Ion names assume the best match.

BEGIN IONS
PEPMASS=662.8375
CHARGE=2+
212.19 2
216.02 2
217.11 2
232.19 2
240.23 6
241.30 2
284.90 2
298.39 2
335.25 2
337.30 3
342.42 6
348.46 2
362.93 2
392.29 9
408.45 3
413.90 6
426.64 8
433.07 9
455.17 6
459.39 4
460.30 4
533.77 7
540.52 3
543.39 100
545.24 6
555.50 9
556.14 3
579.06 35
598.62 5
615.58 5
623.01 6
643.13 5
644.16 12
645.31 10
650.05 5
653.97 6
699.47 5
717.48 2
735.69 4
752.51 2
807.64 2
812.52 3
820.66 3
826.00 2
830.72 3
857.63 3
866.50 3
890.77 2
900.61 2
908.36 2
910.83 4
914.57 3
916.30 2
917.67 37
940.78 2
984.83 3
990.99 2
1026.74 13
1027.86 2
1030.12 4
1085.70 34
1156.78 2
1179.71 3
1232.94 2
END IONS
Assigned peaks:
* 335.25 = y(2) +C[Carbamidomethyl]R
* 917.67 = y(8)
* 459.39 = y(8)++
* 1085.70 = y(10) +PA
* 543.39 = y(10)++
* 1156.78 = y(11) +A
* 579.06 = y(11)++
* 240.23 = b(3) +[Delta:H(2)C(2)]-AAA
* 337.30 = b(4) +P
* 408.45 = b(5) +A
* 900.61 = y(8)-NH3
* 212.19 = a(3)
* 653.97 = parent-H2O++
ID: [Delta:H(2)C(2)]-AAAPAPVSEAVC[Carbamidomethyl]R (prob. 0.85)
Calculated monoisotopic mass: 1323.6605 Da; Precursor error: -0.1 ppm; Share of listed intensity explained: 52%; Bond coverage: 5 of 12; Protein match: Calpastatin (CAST, P20810); Position in protein: 397-409; Organism: Homo sapiens; Measured neutral mass: 1323.660 Da

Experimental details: Material from Homo sapiens was analysed. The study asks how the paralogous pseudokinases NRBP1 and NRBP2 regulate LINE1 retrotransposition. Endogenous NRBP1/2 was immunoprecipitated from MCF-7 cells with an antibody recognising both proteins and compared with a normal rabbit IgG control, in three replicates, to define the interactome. Sample details: strain: MCF-7; material: cells; extract: immunoprecipitate, in-gel trypsin digest. enzyme=trypsin. Low-resolution MS/MS; allow 0.5 m/z on fragment masses.